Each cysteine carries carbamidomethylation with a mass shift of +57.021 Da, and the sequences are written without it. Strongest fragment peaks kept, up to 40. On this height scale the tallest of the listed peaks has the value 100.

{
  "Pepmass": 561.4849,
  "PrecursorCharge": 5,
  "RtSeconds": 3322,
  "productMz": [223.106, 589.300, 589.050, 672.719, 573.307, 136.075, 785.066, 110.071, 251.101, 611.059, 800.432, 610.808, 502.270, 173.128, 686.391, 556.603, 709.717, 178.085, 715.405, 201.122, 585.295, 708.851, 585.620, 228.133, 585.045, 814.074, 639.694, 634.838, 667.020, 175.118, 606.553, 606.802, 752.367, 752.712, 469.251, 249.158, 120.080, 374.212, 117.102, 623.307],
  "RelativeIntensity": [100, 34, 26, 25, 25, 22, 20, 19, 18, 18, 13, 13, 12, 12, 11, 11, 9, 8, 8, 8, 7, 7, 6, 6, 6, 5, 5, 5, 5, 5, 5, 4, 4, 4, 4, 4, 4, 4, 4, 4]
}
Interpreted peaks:
mz,ion
110.07,imm(H)
120.08,imm(F)
136.08,imm(Y)
173.13,int(LS-CO)
175.12,y_1
201.12,int(LS)
223.11,a_2
228.13,int(NL)
251.10,b_2
374.21,y_3
469.25,y_8 2+
502.27,y_4
573.31,y_5
634.84,y_11 2+
686.39,y_6
752.71,y_19 3+
785.07,y_20 3+
800.43,y_7
814.07,y_21 3+
Candidate sequences:
- SYLSPEEHAHRLDIFAHNLAQAQR (confidence 99%)
PTMs: none
Chemical formula: C123H187N39O37
Bonds covered: 12 of 23
Source protein: Cathepsin W (CTSW, P56202)
Taxon: Homo sapiens
Observed mass: 2802.388 Da
Stretches of unproven order: S1-Y2, E6-D13, I14-A16, A22-Q23

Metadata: Sample origin: Homo sapiens. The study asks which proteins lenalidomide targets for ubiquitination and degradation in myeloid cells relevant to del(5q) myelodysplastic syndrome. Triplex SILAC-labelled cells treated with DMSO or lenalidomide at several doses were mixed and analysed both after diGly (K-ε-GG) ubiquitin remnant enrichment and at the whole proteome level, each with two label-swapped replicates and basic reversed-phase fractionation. The digestion used trypsin. Which fragmentation method? HCD.